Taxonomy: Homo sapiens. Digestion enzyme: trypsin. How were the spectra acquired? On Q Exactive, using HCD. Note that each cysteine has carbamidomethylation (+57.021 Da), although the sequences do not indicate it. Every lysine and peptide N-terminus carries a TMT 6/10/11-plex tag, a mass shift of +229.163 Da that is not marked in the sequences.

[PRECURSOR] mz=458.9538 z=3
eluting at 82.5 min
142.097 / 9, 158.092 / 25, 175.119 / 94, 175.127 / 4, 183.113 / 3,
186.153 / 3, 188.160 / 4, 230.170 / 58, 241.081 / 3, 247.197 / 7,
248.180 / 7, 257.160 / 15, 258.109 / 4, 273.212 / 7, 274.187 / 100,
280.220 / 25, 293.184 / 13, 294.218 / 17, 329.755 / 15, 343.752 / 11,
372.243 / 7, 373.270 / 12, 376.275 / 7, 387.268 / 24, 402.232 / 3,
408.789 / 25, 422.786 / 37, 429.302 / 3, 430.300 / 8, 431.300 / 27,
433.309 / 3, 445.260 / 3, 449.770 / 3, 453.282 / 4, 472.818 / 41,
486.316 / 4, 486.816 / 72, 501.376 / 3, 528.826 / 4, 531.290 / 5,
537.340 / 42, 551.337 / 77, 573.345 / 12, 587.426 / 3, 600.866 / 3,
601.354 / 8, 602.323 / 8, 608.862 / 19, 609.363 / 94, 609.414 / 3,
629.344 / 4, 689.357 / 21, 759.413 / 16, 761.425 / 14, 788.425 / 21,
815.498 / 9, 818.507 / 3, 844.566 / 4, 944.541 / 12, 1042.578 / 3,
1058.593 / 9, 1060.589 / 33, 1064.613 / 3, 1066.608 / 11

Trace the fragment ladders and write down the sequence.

Converting the precursor at m/z 458.9538 (3+) to neutral mass gives 1373.840 Da.

y ions in order from the C-terminus, measured from water plus a proton (19.018):
y1 175.119: +156.101 = R
y2 274.187: +99.068 = V
y4 531.290: +257.103 = a gap that may be A + W, or C(+57.02) + P, or E + Q (this step gives no order)
y5 602.323: +71.033 = A
y6 689.357: +87.034 = S
y7 788.425: +99.068 = V
Remaining mass between the last y ion and MH+: 586.42 = K(+229.16) with the terminal +229.16

The b series goes from the N-terminus, and its starting value is a proton (1.007):
b1 587.426: +586.419 = K(+229.16) with the terminal +229.16
b? 844.566: +257.140 = a gap that may be R + T (this step gives no order)

Reading, N- to C-terminus: KVSA[257.103]VR (unresolved stretches are given as masses).

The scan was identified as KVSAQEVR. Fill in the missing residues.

QE accounts for the 257.103 gap (calc. 257.101).
Peptide mass: 1373.840 Da (calculated).

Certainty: near certain, 99%
Ion assignments:
| m/z | ion |
|---|---|
| 175.119 | y1 +R |
| 274.187 | y2 +V |
| 531.290 | y4 +QE |
| 602.323 | y5 +A |
| 689.357 | y6 +S |
| 788.425 | y7 +V |
| 587.426 | b1 +K |
| 294.218 | b1^2 |
| 343.752 | b2^2 +V |
| 387.268 | b3^2 +S |
| 844.566 | b4 +A |
| 422.786 | b4^2 |
| 486.816 | b5^2 +Q |
| 551.337 | b6^2 +E |
| 600.866 | b7^2 +V |
| 158.092 | y1-17 |
| 257.160 | y2-17 |
| 453.282 | prec-17^3 |
| 258.109 | QE internal |
| 230.170 | cleaved tag |